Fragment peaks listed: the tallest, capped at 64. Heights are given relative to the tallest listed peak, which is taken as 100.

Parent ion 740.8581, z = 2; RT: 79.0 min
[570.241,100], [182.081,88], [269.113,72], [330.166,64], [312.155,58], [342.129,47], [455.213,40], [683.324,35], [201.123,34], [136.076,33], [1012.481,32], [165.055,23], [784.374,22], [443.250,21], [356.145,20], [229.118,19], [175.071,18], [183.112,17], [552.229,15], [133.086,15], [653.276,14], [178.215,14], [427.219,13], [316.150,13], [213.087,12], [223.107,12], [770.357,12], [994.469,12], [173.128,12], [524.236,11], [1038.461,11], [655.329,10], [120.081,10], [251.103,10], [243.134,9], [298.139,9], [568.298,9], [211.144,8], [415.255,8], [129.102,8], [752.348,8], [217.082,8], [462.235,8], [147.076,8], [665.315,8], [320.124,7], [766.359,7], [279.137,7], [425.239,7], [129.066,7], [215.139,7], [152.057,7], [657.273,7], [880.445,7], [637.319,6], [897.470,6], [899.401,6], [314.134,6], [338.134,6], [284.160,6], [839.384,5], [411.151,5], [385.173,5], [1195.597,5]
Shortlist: {"ISELPDEIDISSY": 0.99}
PTMs: none
Molecular formula: C65H101N13O26
Theoretical neutral mass: 1479.6981 Da
Error: +2.4 ppm
Explained intensity: 78%
Backbone bonds with an ion: 9 of 12
Precursor neutral mass: 1479.702 Da
Residues the ladder does not order: I1-S2, P5-D6, I8-D9
Assigned peaks: 136.076 is immonium Y, 147.076 is internal SS-28, 173.128 is a2, 175.071 is internal SS, 182.081 is y1, 183.112 is b2-18, 201.123 is b2, 211.144 is internal LP, 213.087 is internal PD, 215.139 is internal EL-28, 217.082 is internal SE, 229.118 is internal ID, 243.134 is internal EL, 251.103 is y2-18, 269.113 is y2, 298.139 is internal DIS-18, 312.155 is b3-18, 316.150 is internal DIS, 330.166 is b3, 338.134 is y3-18, 342.129 is internal PDE, 356.145 is y3, 415.255 is a4, 425.239 is b4-18, 427.219 is internal SELP, 443.250 is b4, 455.213 is internal ELPD, 570.241 is internal PDEID, 637.319 is b6-18, 655.329 is b6, 683.324 is internal PDEIDI, 766.359 is b7-18, 784.374 is b7, 994.469 is b9-18, 1012.481 is b9, 1038.461 is y9

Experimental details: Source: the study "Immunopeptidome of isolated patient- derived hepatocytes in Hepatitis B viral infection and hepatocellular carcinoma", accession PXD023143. The sample analysed here came from Homo sapiens. Experimental condition: extract: HLA-I bound peptides (immunoprecipitation). The peptides were measured without protease digestion. Instrument: Orbitrap Fusion Lumos, HCD.